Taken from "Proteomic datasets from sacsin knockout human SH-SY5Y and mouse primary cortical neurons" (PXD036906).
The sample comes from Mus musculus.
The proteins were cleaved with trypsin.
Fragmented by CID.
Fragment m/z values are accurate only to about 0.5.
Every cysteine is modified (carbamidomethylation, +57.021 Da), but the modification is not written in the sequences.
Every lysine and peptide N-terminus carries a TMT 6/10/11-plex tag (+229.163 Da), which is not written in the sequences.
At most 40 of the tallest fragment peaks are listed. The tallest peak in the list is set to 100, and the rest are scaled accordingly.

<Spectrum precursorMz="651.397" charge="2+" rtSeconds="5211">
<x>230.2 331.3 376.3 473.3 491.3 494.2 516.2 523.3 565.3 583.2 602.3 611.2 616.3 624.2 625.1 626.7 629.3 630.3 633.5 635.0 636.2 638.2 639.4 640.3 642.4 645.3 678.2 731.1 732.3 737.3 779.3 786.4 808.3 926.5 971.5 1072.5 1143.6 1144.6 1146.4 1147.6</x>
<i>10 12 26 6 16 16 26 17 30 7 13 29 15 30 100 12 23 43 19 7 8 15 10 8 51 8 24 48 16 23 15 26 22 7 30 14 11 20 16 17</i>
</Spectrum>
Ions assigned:
mz,ion
642.4,precursor-H2O²⁺
624.2,y3
971.5,y6
565.3,b3
376.3,y1
678.2,b4
737.3,y4
808.3,y5
523.3,y2
494.2,b2
779.3,b5
331.3,b1
926.5,b6
Best hit: TYALTFK
Match probability: 0.99
Alternatives: none close
PTMs: only the fixed ones
Chemical formula: C57[13C]8H102N10[15N]2O15
Order taken from the database: none